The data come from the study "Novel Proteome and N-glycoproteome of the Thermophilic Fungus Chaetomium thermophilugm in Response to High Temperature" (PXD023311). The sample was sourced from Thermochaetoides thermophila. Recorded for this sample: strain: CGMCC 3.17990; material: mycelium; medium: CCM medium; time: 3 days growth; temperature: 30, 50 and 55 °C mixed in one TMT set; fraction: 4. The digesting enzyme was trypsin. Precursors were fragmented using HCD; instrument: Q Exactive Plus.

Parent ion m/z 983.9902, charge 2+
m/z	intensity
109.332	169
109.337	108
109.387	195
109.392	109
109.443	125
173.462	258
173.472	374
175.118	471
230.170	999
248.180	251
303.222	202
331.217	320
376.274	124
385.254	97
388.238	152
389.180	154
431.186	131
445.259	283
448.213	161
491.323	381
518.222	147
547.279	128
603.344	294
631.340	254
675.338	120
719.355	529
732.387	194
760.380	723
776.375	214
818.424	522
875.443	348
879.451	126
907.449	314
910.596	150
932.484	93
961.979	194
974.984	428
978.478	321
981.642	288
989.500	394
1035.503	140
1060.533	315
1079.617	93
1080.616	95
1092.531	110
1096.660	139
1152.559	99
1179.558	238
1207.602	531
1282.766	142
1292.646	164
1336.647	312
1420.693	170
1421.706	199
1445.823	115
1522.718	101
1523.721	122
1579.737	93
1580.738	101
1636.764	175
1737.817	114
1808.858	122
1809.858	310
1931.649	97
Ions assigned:
m/z 175.118: y1 +R
m/z 448.213: y4 +SGE
m/z 547.279: y5 +V
m/z 675.338: y6 +Q
m/z 875.443: y8 +SL
m/z 932.484: y9 +G
m/z 989.500: y10 +G
m/z 1060.533: y11 +A
m/z 1207.602: y12 +F
m/z 1336.647: y13 +E
m/z 1522.718: y14 +W
m/z 1579.737: y15 +G
m/z 1636.764: y16 +G
m/z 331.217: b1 +[+229.1629]-T
m/z 388.238: b2 +G
m/z 445.259: b3 +G
m/z 631.340: b4 +W
m/z 760.380: b5 +E
m/z 907.449: b6 +F
m/z 978.478: b7 +A
m/z 1035.503: b8 +G
m/z 1092.531: b9 +G
m/z 1179.558: b10 +S
m/z 1292.646: b11 +L
m/z 1420.693: b12 +Q
m/z 431.186: y4-NH3
m/z 303.222: a1
m/z 603.344: a4
m/z 732.387: a5
m/z 879.451: a6
m/z 974.984: parent-H2O++
m/z 230.170: intact tag
m/z 1421.706: b12 isotope
m/z 1523.721: y14 isotope
m/z 1580.738: y15 isotope
Call: [+229.1629]-TGGWEFAGGSLQVSGER, 0.99
Elemental formula: C83[13C]4H132N23[15N]O28; Monoisotopic mass: 1965.9747 Da; Intensity explained: 62%; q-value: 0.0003; Protein's organism: Chaetomium thermophilum